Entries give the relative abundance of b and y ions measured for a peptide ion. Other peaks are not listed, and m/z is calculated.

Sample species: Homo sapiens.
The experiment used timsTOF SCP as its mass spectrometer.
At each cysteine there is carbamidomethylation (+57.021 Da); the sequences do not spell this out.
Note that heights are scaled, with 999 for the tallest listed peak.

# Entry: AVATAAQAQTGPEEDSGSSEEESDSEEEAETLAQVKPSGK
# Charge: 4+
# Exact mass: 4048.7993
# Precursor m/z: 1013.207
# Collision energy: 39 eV
peak_mz	rel. int.	annotation
242.150	938	b3
414.235	868	b5
485.272	622	b6
613.330	768	b7
684.367	315	b8
808.412	638	y15++
812.426	330	b9
814.478	592	y8
851.928	722	y16++
909.442	561	y17++
913.474	353	b10
952.958	592	y18++
970.495	546	b11
1082.000	669	y20++
1190.038	999	y22++
1233.554	669	y23++
1305.580	500	y25++
1363.094	353	y26++
$$$$

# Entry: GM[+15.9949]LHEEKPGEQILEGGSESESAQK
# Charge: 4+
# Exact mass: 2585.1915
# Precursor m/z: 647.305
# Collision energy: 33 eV
peak_mz	rel. int.	annotation
281.645	237	y5++
357.150	283	b6++
433.199	999	y8++
433.241	265	y4
562.283	432	y5
584.250	390	b5
611.283	311	y12++
626.785	837	b11++
649.315	743	y6
683.327	428	b12++
713.292	246	b6
731.855	307	y14++
739.869	679	b13++
778.358	479	y7
832.901	288	b15++
861.412	474	b16++
865.390	409	y8
904.928	446	b17++
922.411	200	y9
979.433	516	y10
1108.475	367	y11
$$$$

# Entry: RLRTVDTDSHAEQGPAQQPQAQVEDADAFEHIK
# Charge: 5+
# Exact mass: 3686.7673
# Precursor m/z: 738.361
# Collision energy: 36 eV
peak_mz	rel. int.	annotation
371.222	999	b6++
465.738	607	y8++
523.251	868	y9++
526.298	594	y4
673.367	712	y5
691.345	640	b12++
744.404	509	y6
755.374	699	b13++
859.431	529	y7
867.930	640	b16++
930.468	287	y8
931.959	633	b17++
995.988	542	b18++
1045.495	359	y9
1401.664	418	y12
$$$$

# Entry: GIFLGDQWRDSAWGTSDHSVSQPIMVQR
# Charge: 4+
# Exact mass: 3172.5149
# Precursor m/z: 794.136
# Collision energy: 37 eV
peak_mz	rel. int.	annotation
318.181	999	b3
372.215	737	y6++
402.246	605	y3
431.265	616	b4
488.287	232	b5
533.286	510	y4
594.793	419	b10++
638.309	620	b11++
641.340	620	y11++
646.370	338	y5
673.828	91	b12++
698.854	414	y12++
731.372	519	b7
743.423	943	y6
792.894	500	y14++
795.378	303	b14++
821.404	490	y15++
871.482	232	y7
917.452	812	b8
949.963	328	y17++
958.514	484	y8
1015.461	525	b18++
1073.553	182	b9
1144.614	293	y10
1281.673	504	y11
$$$$

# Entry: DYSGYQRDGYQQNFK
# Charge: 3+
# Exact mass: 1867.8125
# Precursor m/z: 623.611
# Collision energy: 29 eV
peak_mz	rel. int.	annotation
279.098	702	b2
294.181	763	y2
366.130	412	b3
408.224	695	y3
414.206	810	y6++
423.151	351	b4
536.283	635	y4
578.281	918	y9++
642.310	999	y10++
664.341	446	y5
723.842	898	y11++
752.352	783	y12++
795.868	945	y13++
827.405	493	y6
884.426	432	y7
999.453	446	y8
$$$$

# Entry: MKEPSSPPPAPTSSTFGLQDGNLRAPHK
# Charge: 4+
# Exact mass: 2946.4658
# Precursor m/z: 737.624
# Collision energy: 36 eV
peak_mz	rel. int.	annotation
381.224	968	y3
389.185	835	b3
427.707	999	b8++
446.759	671	y8++
452.262	531	y4
476.234	991	b9++
486.238	898	b4
511.752	788	b10++
560.279	414	b11++
608.363	593	y5
653.355	640	y12++
654.319	749	b13++
660.302	281	b6
757.355	617	b7
777.413	492	y14++
854.408	671	b8
864.445	367	y16++
892.511	476	y8
914.969	890	y17++
951.460	492	b9
963.495	632	y18++
999.014	905	y19++
1007.538	359	y9
1022.498	421	b10
1047.540	874	y20++
1119.550	211	b11
1401.187	70	b27++
$$$$

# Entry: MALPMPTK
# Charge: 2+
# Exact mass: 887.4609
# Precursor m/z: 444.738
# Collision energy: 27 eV
peak_mz	rel. int.	annotation
203.085	877	b2
345.213	693	y3
476.254	999	y4
573.307	761	y5
686.391	421	y6
757.428	605	y7
$$$$

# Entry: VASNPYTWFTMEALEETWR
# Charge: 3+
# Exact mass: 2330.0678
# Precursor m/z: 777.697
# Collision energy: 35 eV
peak_mz	rel. int.	annotation
258.145	199	b3
452.730	999	y7++
720.331	384	y5
833.415	298	y6
1033.495	304	y8
$$$$

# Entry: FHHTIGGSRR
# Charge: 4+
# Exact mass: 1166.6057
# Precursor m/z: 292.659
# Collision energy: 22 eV
peak_mz	rel. int.	annotation
266.651	999	y5++
285.135	271	b2
373.717	863	y7++
422.194	432	b3
442.246	801	y8++
475.274	469	y4
523.241	506	b4
532.295	956	y5
645.379	598	y6
746.427	432	y7
$$$$